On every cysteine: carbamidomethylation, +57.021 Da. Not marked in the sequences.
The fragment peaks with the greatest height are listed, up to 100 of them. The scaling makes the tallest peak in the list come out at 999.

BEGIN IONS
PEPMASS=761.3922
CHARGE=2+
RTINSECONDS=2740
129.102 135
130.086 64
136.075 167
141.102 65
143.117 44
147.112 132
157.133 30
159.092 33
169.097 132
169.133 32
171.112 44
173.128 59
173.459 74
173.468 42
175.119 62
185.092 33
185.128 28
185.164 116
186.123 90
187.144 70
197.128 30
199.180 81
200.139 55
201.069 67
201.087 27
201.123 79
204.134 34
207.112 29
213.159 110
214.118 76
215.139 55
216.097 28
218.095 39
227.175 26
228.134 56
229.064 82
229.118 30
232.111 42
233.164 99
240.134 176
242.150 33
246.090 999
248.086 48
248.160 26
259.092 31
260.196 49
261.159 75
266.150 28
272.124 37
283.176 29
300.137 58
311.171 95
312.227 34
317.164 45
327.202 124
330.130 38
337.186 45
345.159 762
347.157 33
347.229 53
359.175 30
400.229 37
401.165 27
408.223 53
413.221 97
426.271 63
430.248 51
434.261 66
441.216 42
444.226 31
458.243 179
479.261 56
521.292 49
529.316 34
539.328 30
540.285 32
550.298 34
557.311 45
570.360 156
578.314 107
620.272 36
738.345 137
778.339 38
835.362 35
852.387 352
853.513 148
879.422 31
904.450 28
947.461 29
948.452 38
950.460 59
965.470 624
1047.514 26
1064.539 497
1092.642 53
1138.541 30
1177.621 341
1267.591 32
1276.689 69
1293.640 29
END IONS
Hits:
#1 MNVLVINCGSSSLK (secure, 99%)
Mods: only the fixed ones
Mass error: +0.5 ppm
Bonds covered: 12 of 13
Measured neutral mass: 1520.770 Da
Annotated peaks:
129.102 y1-H2O
130.086 y1-NH3
147.112 y1
173.128 int SL-CO
185.164 int VL-CO
186.123 int NV-CO
200.139 int IN-CO
201.123 int SL
213.159 int VL
214.118 int NV
218.095 a2
228.134 int IN
229.064 b2-NH3
246.090 b2
260.196 y2
312.227 int VLV
317.164 a3
327.202 int NVL
345.159 b3
347.229 y3
426.271 int NVLV
430.248 a4
434.261 y4
441.216 b4-NH3
458.243 b4
521.292 y5
529.316 a5
540.285 b5-NH3
557.311 b5
578.314 y6
738.345 y7
835.362 y8-NH3
852.387 y8
947.461 y9-H2O
948.452 y9-NH3
965.470 y9
1047.514 y10-NH3
1064.539 y10
1177.621 y11
1276.689 y12

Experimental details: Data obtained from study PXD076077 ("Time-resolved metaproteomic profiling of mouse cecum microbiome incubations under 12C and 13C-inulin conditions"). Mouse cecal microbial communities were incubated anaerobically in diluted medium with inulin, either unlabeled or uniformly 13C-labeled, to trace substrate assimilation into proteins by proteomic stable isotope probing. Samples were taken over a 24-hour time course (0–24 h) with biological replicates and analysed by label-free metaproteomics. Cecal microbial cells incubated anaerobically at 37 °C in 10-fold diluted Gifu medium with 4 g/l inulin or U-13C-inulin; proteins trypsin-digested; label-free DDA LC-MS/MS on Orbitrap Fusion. Protein digestion was performed with trypsin. The fragmentation method was HCD, and the measurements were made on Orbitrap Fusion.